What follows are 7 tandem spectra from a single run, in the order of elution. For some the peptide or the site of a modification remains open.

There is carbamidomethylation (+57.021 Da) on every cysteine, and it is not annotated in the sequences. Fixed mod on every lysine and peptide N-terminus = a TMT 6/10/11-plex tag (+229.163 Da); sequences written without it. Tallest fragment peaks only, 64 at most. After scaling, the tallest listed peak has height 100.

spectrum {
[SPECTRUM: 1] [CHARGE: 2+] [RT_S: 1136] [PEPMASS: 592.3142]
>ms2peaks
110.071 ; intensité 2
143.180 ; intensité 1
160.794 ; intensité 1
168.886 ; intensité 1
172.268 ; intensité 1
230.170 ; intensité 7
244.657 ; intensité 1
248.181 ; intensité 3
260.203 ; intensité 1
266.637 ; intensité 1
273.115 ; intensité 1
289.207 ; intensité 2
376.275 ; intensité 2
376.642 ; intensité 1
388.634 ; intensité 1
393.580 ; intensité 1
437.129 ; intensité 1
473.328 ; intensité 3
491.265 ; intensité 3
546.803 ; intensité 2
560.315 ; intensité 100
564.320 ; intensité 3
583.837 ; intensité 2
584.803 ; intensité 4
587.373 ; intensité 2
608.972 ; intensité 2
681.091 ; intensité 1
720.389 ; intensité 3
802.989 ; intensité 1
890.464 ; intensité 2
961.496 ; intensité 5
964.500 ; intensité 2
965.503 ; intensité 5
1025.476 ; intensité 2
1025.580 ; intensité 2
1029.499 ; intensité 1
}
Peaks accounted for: nothing assigned
Likeliest peptide: no reliable match

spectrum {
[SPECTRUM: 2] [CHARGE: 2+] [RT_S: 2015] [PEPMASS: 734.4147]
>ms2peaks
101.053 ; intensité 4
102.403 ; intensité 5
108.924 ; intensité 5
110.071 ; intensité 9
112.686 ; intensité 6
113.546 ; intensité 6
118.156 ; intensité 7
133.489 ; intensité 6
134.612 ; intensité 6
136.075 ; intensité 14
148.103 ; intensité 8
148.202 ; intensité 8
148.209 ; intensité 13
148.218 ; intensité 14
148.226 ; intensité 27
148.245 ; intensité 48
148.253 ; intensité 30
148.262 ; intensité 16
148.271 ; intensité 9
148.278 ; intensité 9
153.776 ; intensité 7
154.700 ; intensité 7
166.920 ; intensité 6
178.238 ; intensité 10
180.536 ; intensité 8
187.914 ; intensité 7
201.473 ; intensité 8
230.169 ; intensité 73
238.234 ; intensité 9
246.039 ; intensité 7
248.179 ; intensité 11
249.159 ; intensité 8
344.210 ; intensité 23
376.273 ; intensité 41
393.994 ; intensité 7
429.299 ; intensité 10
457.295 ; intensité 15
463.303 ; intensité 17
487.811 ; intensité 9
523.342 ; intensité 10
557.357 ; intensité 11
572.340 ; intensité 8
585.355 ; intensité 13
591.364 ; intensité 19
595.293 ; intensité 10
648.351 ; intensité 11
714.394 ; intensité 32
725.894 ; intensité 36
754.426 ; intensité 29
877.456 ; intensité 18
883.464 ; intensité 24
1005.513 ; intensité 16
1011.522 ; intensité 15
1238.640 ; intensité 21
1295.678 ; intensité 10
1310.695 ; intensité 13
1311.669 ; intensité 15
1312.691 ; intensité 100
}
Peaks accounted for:
- y(1) +K, 376.273
- y(3) +NT, 591.364
- y(4) +Y, 754.426
- y(5) +E, 883.464
- y(6) +Q, 1011.522
- b(2) +QV, 457.295
- b(3) +Q, 585.355
- b(4) +E, 714.394
- b(5) +Y, 877.456
- a(2), 429.299
- a(3), 557.357
- prec-NH3²⁺, 725.894
- immonium Y, 136.075
- tag ion, 230.169
Likeliest peptide: QVQEYNTK
How sure: very high
Not ruled out: none

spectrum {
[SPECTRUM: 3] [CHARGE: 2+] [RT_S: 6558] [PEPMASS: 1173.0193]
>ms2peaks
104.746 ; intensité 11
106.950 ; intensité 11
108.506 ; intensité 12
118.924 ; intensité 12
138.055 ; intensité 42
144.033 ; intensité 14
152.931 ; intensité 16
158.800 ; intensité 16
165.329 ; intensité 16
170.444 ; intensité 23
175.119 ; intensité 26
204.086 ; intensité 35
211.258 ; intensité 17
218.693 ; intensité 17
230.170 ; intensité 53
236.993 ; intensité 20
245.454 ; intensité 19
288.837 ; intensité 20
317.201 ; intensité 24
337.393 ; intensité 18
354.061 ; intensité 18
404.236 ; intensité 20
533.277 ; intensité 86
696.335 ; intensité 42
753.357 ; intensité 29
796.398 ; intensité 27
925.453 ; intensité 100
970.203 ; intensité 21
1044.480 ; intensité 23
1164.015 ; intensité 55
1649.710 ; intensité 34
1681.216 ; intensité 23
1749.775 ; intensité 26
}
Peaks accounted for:
- y(1) +R, 175.119
- y(8), 925.453
- y(15), 1649.710
- b(1) +S, 317.201
- b(2) +S, 404.236
- b(3) +E, 533.277
- b(4) +Y, 696.335
- b(5) +G, 753.357
- b(8) +AGY, 1044.480
- prec-H2O²⁺, 1164.015
- tag ion, 230.170
Likeliest peptide: SSEYGAGYTCDSGLSGWYR
How sure: high
Not ruled out: none

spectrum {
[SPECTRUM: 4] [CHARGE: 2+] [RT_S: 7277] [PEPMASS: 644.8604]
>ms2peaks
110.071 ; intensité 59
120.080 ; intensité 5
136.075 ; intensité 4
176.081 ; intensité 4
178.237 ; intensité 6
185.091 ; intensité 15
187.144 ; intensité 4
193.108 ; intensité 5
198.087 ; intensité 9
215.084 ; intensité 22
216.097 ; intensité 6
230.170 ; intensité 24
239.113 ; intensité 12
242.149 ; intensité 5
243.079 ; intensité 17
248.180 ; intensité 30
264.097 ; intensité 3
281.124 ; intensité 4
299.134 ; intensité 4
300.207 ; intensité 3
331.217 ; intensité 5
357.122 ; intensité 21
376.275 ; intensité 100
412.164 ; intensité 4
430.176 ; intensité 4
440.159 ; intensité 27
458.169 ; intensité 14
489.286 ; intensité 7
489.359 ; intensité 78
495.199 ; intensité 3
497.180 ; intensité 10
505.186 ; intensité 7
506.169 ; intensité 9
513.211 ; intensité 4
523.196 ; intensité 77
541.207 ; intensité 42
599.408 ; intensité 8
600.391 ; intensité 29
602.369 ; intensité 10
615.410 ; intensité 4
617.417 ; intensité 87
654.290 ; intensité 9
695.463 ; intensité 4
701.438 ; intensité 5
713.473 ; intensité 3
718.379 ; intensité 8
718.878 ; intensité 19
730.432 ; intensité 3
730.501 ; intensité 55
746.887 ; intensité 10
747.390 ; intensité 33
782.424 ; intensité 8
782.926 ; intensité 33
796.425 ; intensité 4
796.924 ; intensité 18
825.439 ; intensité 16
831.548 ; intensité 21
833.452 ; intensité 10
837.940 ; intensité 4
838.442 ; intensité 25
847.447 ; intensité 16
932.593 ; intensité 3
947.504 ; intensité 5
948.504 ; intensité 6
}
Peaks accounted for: nothing assigned
Likeliest peptide: none found

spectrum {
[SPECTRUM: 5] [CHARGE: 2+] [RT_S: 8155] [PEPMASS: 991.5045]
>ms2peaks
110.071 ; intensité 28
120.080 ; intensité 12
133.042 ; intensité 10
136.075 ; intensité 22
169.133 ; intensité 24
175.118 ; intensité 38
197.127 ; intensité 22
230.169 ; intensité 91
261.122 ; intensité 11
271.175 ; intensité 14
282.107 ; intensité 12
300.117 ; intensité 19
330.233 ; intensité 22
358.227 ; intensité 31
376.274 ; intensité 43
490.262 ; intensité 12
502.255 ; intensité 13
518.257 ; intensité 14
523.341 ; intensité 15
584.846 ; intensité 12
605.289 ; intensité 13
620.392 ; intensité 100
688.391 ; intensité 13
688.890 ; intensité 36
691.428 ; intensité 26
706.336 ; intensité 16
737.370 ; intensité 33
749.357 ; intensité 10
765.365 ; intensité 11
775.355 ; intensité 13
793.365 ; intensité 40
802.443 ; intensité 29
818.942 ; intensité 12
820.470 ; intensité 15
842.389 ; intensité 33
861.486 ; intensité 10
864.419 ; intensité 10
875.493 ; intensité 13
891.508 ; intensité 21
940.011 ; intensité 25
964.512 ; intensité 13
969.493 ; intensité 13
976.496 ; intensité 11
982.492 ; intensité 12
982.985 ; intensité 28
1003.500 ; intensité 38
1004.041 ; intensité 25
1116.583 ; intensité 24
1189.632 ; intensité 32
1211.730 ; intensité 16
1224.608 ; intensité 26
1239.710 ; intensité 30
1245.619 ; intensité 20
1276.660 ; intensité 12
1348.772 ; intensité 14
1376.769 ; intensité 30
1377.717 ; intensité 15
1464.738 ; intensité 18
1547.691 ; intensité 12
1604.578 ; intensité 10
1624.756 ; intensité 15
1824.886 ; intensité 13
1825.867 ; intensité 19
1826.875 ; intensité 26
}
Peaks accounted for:
- y(1) +R, 175.118
- y(6), 737.370
- y(10), 1189.632
- y(11) +S, 1276.660
- y(12) +T, 1377.717
- y(13) +S, 1464.738
- y(14) +C, 1624.756
- b(1) +Q, 358.227
- b(2) +C, 518.257
- b(3) +S, 605.289
- b(4) +T, 706.336
- b(5) +S, 793.365
- b(7) +PL, 1003.500
- b(8) +L, 1116.583
- b(9) +E, 1245.619
- y(2)-NH3, 271.175
- b(5)-H2O, 775.355
- a(1), 330.233
- a(5), 765.365
- prec-H2O²⁺, 982.492
- prec-NH3²⁺, 982.985
- immonium F, 120.080
- immonium C(cam), 133.042
- tag ion, 230.169
Likeliest peptide: QCSTSPLLEACAFLR
How sure: very high
Not ruled out: none

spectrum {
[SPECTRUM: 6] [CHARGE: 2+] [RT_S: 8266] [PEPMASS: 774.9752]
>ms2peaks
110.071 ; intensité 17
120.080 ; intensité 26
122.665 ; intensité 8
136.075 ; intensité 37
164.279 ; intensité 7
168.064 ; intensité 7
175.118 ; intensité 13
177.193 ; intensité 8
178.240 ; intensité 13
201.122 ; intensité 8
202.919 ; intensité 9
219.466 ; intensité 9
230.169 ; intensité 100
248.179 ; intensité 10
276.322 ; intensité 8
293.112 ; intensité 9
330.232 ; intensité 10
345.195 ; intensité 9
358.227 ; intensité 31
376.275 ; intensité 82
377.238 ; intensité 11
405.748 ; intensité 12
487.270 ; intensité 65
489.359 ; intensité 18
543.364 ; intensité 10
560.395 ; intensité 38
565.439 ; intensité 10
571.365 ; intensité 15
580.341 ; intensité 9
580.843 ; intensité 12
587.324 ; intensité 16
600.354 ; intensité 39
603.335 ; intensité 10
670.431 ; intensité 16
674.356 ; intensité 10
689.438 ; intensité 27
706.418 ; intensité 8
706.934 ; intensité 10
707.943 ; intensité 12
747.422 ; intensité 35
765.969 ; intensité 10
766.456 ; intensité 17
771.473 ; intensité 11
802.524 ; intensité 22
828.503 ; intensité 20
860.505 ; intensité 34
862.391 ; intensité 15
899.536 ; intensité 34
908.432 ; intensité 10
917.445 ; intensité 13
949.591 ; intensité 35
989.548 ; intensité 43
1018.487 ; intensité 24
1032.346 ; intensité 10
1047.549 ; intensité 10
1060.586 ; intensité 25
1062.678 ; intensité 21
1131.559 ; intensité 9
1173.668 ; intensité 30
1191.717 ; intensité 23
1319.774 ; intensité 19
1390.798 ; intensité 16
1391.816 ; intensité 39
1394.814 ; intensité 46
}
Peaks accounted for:
- y(1) +K, 376.275
- y(2) +L, 489.359
- y(3) +A, 560.395
- y(4) +E, 689.438
- y(5) +L, 802.524
- y(6) +F, 949.591
- y(7) +L, 1062.678
- y(8) +E, 1191.717
- b(1) +Q, 358.227
- b(2) +E, 487.270
- b(3) +L, 600.354
- b(4) +F, 747.422
- b(5) +L, 860.505
- b(6) +E, 989.548
- b(7) +A, 1060.586
- b(8) +L, 1173.668
- y(3)-NH3, 543.364
- a(1), 330.232
- prec-H2O²⁺, 765.969
- prec-NH3²⁺, 766.456
- immonium F, 120.080
- tag ion, 230.169
Likeliest peptide: QELFLEALK
How sure: very high
Not ruled out: none
Probably co-isolated: DLLVTGAYEITDQSGGAGGLR (3+, m/z 774.74): y(1) 175.118, b(3) 571.365, y(7) 587.324, b(4) 670.431, y(8) 674.356, b(5) 771.473, b(6) 828.503, b(7) 899.536, y(10) 917.445, y(11) 1018.487, y(12) 1131.559

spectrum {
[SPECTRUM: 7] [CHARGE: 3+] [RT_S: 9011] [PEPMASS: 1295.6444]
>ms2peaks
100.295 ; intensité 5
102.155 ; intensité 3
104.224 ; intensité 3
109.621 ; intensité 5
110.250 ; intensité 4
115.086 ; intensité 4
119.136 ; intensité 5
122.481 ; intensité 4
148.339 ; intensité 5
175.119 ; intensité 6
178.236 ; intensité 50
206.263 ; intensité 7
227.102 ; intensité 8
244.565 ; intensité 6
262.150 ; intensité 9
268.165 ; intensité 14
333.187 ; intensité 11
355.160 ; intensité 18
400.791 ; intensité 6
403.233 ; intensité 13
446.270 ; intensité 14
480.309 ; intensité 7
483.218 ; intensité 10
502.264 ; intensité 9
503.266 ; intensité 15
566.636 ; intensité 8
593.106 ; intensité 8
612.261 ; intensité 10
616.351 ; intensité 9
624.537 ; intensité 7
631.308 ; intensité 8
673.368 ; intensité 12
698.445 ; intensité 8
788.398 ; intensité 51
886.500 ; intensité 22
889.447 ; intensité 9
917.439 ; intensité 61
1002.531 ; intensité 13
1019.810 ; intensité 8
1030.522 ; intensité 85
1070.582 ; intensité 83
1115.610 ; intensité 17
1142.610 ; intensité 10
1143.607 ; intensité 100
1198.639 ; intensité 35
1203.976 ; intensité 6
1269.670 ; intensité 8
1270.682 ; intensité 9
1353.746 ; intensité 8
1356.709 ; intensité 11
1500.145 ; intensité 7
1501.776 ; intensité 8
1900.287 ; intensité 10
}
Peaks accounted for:
- y(1) +R, 175.119
- y(2) +S, 262.150
- y(3) +A, 333.187
- y(4) +L, 446.270
- y(8), 886.500
- y(10) +PS, 1070.582
- y(12) +GA, 1198.639
- y(13) +A, 1269.670
- y(14) +S, 1356.709
- b(3) +EGS, 503.266
- b(4) +L, 616.351
- b(5) +G, 673.368
- b(6) +D, 788.398
- b(7) +E, 917.439
- b(8) +L, 1030.522
- b(9) +L, 1143.607
- b(11) +PL, 1353.746
- a(7), 889.447
- a(8), 1002.531
- a(9), 1115.610
- EP internal, 227.102
- PLG internal, 268.165
- PEQ internal, 355.160
- PEQQ internal, 483.218
- PLGYA internal, 502.264
- PEQQE internal, 612.261
- PLGYAE internal, 631.308
- y(13) isotope, 1270.682
Likeliest peptide: EGSLGDELLPLGYAEPEQQEGSSAGAPSPTLELASR
How sure: high
Not ruled out: none

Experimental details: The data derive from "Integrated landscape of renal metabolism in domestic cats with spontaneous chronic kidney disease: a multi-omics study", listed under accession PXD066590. The sample comes from Felis catus. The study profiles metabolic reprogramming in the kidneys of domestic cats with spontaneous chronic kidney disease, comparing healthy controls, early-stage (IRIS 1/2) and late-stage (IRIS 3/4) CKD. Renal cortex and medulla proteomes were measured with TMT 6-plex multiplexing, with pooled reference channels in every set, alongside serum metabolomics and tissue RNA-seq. Recorded for this sample: material: kidney cortex. Protease used: trypsin. Which instrument? Orbitrap Fusion Lumos.